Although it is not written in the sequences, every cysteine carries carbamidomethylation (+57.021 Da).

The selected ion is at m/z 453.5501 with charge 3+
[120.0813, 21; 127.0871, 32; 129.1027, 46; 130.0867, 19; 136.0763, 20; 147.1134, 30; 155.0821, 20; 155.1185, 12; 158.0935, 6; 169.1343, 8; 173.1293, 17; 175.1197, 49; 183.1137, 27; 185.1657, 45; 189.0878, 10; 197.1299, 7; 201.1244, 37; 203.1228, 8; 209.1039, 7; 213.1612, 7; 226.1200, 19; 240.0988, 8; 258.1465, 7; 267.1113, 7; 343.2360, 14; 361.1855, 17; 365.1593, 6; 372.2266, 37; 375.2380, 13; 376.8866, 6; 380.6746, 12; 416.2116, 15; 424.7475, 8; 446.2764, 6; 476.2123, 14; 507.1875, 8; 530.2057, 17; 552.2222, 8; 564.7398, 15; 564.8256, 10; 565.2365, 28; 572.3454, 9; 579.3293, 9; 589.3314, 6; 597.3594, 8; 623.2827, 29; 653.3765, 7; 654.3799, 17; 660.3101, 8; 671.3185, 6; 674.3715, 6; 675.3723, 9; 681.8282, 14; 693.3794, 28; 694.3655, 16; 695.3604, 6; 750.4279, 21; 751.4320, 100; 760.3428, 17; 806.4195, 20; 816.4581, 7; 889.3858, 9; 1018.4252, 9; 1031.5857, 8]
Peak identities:
175.12: y1
361.19: y3
476.21: y4
623.28: y5
760.34: y6
380.67: y6²⁺
889.39: y7
1018.43: y8
213.16: b2
158.09: y1-NH3
564.74: y9-H2O²⁺
565.24: y9-NH3²⁺
185.17: a2
120.08: immonium F
First choice: VLQEEHFDADR (0.99)
Mods: none
Explained intensity: 26%
Backbone bonds with an ion: 8 of 10
Protein match: Acylamino-acid-releasing enzyme (APEH, A0A6J2CCE3)
Protein positions: 595-605

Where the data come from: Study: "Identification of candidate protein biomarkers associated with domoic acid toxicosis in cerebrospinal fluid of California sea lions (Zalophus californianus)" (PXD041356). The sample comes from Zalophus californianus. Conditions of this sample: material: cerebrospinal fluid; setting: stranded animals in rehabilitation, collected post-mortem. Enzymatic digestion was performed using trypsin. The mass spectrometer used for acquisition was Orbitrap Fusion Lumos.